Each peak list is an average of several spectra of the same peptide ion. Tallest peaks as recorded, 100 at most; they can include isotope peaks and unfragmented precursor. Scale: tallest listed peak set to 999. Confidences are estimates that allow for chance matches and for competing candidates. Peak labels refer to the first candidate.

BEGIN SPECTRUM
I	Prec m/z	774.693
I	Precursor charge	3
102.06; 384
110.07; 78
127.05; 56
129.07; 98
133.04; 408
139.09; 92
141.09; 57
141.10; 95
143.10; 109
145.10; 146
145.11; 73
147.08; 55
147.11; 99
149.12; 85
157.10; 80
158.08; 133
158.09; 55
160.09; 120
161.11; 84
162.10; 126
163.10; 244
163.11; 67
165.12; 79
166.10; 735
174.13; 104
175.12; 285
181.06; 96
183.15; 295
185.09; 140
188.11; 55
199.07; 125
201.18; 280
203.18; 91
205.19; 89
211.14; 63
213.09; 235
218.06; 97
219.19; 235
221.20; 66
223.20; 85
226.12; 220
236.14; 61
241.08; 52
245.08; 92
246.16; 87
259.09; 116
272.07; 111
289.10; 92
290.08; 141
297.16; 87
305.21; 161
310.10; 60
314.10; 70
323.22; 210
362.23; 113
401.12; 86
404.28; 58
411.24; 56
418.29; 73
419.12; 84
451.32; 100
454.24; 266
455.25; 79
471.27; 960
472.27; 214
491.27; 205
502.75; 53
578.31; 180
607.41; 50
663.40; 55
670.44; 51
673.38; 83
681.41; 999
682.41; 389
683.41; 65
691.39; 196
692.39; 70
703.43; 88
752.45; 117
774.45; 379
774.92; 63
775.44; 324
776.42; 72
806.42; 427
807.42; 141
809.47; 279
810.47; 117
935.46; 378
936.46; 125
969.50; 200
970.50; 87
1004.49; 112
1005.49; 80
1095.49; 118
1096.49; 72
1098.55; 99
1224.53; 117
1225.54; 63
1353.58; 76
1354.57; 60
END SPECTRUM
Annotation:
- y1, 175.12
- y2, 246.16
- y4, 471.27
- y4^2+, 236.14
- y6, 681.41
- y7, 752.45
- y8, 809.47
- y9, 969.50
- y10, 1098.55
- b1, 362.23
- b2, 491.27
- b3, 578.31
- b4, 691.39
- b5, 806.42
- b6, 935.46
- b7, 1095.49
- b8, 1224.53
- b9, 1353.58
- y1-17, 158.09
- y4-17, 454.24
- b4-18, 673.38
- a4, 663.40
- int. GAP, 226.12
- int. C[+57.0215]GA, 289.10
- int. PQA, 297.16
- int. EC[+57.0215]E-18, 401.12
- int. EC[+57.0215]E, 419.12
- imm E, 102.06
- imm C(cam), 133.04
- intact tag, 305.21
- y4-17 isotope, 455.25
- y4 isotope, 472.27
- y6 isotope, 682.41
- y6 2nd isotope, 683.41
- b4 isotope, 692.39
- b5 isotope, 807.42
- y8 isotope, 810.47
- b6 isotope, 936.46
- y9 isotope, 970.50
- b7 isotope, 1096.49
- b8 isotope, 1225.54
Potential peptides:
1) [+304.2054]-GESLDEC[+57.0215]EEC[+57.0215]GAPIPQAR (confidence 99%)
Modified residues: an iTRAQ 8-plex tag on the N-terminus, carbamidomethylation on C7 and carbamidomethylation on C10; Elemental formula: C87[13C]7H152N27[15N]O36S2; Monoisotopic mass: 2321.0571 Da; Intensity explained: 53%; Backbone bonds with an ion: 15 of 17

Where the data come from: The sample was taken from Escherichia coli. Fragmentation type: HCD.